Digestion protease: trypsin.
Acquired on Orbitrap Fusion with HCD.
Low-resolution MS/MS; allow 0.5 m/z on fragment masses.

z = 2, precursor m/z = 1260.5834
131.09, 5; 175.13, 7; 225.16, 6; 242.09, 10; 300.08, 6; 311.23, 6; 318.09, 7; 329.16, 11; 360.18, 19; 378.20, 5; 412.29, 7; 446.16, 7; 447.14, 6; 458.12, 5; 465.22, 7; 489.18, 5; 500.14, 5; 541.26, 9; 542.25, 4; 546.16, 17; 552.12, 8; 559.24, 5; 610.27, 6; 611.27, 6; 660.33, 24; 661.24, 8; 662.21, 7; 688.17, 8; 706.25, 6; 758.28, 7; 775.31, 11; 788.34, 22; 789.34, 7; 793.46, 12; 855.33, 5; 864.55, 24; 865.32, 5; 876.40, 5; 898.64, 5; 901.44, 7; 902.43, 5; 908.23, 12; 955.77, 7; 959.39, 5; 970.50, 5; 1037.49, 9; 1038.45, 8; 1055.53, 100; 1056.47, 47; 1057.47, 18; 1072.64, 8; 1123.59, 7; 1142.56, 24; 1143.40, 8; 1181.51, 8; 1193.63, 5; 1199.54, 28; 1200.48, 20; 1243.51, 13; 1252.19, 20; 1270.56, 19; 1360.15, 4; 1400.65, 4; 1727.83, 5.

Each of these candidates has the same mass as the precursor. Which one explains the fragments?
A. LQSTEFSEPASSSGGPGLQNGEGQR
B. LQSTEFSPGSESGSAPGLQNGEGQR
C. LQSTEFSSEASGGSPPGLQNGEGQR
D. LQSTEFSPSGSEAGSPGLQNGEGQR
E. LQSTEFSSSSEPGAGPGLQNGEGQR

D. b and y ions with a match: 16 for A, 17 for B, 16 for C, 19 for D and 16 for E.

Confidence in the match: very strong
Peaks accounted for: 175.13 y1; 360.18 y3; 489.18 y4; 546.16 y5; 660.33 y6; 788.34 y7; 901.44 y8; 1055.53 y10; 1142.56 y11; 1199.54 y12; 1270.56 y13; 1727.83 y18; 864.55 y18^2; 908.23 y19^2; 242.09 b2; 329.16 b3; 559.24 b5; 706.25 b6; 793.46 b7; 1037.49 y10-18; 1181.51 y12-18; 855.33 y18-18^2; 225.16 b2-17; 311.23 b3-18; 412.29 b4-18; 541.26 b5-18; 688.17 b6-18; 775.31 b7-18; 959.39 b9-18; 661.24 y6 isotope; 789.34 y7 isotope; 902.43 y8 isotope; 1056.47 y10 isotope; 1143.40 y11 isotope; 1200.48 y12 isotope